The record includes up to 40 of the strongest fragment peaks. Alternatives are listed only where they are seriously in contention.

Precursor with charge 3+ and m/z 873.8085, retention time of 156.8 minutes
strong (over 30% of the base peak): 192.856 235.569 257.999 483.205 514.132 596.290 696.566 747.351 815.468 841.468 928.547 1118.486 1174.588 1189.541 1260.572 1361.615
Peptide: [Gln->pyro-Glu]-QLEELVVEEAEVLNILTQVNVVR 60%
Identified fragments:
  483.205 b4
  596.290 b5
  815.468 y7
  928.547 y8

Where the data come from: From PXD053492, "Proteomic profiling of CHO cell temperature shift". The sample was prepared from Cricetulus griseus. Proteins were proteolysed with trypsin. Run on Orbitrap Eclipse, fragmented with HCD.